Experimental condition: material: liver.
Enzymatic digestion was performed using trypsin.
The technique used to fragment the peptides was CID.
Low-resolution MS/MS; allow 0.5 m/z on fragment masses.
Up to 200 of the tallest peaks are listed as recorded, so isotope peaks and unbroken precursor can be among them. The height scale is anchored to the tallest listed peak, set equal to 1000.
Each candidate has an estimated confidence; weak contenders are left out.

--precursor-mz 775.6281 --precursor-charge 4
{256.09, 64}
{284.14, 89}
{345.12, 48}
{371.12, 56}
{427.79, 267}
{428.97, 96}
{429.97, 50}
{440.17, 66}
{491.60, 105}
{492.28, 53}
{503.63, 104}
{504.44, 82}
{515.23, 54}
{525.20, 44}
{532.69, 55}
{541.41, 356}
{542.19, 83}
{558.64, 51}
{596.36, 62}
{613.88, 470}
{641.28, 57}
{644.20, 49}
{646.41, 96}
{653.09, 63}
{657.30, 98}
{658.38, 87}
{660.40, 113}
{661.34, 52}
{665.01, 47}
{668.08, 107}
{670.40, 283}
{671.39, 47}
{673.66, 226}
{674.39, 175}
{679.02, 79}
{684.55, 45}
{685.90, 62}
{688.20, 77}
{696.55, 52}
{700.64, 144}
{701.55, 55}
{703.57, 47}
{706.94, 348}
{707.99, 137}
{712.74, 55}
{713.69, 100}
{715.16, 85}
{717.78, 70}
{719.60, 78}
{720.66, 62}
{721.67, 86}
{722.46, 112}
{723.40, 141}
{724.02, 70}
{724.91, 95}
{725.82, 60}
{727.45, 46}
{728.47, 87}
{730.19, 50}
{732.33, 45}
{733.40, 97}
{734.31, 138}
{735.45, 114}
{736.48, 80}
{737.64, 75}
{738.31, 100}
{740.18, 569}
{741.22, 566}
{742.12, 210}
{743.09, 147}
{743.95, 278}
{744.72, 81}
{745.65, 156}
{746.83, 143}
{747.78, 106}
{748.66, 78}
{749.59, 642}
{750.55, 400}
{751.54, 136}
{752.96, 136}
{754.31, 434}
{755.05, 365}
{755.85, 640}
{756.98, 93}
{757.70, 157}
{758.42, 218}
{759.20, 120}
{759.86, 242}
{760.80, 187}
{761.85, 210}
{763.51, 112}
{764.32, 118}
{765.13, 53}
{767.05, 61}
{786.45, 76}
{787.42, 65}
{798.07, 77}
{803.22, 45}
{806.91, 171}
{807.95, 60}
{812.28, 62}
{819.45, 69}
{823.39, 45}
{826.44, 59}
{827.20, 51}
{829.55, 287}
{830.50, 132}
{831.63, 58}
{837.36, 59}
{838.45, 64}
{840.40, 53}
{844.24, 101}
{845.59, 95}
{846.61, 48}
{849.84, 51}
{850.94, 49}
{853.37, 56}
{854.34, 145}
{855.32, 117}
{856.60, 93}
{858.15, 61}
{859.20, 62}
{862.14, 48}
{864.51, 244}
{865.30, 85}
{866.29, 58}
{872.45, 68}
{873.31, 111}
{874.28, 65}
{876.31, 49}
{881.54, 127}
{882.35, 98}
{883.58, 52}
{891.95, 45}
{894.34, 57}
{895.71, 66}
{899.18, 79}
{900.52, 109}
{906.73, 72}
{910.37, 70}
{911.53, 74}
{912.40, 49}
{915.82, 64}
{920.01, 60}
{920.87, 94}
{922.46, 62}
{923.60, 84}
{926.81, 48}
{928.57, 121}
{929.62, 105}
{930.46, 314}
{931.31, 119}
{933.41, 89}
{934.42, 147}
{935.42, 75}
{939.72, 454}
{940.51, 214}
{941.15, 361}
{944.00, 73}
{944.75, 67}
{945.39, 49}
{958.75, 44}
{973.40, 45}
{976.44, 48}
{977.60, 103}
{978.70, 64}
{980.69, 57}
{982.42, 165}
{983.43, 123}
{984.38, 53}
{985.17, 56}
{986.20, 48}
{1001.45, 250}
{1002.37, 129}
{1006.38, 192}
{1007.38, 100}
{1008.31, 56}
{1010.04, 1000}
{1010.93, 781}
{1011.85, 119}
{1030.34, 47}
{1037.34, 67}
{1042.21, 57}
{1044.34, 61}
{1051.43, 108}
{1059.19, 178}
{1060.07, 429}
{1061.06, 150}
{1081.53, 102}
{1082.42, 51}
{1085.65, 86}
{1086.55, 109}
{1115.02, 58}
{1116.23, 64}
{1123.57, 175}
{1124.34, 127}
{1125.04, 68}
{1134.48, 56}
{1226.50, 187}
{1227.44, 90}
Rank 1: (cam)-ILSSPWLQVC(cam)NSFPSLIDYC(cam)PGSHHK, 0.25
Fragment assignments:
ion	m/z
y2 or b2	284.14
y18^3	706.94
b6-18	723.40
y19^3	749.59
y13^2	755.85
y14^2	829.55
b14^2	844.24
b7	854.34
y24^3	939.72
b8	982.42
b8 isotope	983.43
y17^2	1010.04
b9	1081.53
y19^2	1123.57